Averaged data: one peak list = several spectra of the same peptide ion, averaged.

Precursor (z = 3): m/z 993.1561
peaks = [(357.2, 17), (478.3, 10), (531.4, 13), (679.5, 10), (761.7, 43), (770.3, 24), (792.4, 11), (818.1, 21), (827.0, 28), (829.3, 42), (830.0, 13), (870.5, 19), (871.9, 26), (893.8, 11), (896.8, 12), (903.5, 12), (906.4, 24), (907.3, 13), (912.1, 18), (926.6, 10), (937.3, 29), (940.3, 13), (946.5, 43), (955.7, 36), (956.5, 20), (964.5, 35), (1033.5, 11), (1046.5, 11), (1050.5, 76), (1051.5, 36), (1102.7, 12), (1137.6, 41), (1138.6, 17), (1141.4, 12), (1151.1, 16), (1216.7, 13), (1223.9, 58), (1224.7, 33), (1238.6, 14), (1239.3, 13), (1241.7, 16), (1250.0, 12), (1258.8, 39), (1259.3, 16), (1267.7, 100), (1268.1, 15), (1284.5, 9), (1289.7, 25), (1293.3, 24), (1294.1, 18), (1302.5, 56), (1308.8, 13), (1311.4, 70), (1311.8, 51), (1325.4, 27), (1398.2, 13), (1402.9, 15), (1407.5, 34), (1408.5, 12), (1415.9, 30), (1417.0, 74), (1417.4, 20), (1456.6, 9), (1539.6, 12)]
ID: SVWTTHTGEPVASSVLSTSGSNNFSSPLK
Certainty: very likely, 90%
Not ruled out: none
Mods: none; Theoretical neutral mass: 2976.4465 Da; Matched intensity: 47%; Bonds covered: 11 of 28; Protein match: RNA binding exosome specificity factor Mmi1 (mmi1, O74958); Species: Schizosaccharomyces pombe; Stretches of unproven order: S1-V15, G20-S21, N23-F24, P27-L28
Peak labels: y(3) 357.2; y(5) 531.4; y(7) 792.4; y(8) 906.4; y(10) 1050.5; y(11) 1137.6; y(12) 1238.6; b(15) 1539.6; b(15)(2+) 770.3; b(16)(2+) 827.0; b(24)(2+) 1223.9; b(25)(2+) 1267.7; b(26)(2+) 1311.4; b(28)(2+) 1415.9; y(10)-NH3 1033.5; b(16)-H2O(2+) 818.1; b(18)-H2O(2+) 912.1; b(19)-H2O(2+) 955.7; b(25)-H2O(2+) 1258.8; b(8) or b(17)(2+) 870.5; b(19)(2+) or y(28)(3+) 964.5; y(8) M+1 907.3; y(10) M+1 1051.5; y(11) M+1 1138.6

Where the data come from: Derived from Schizosaccharomyces pombe. Dissociation method: CID. Expect fragment mass errors of up to 0.5 m/z.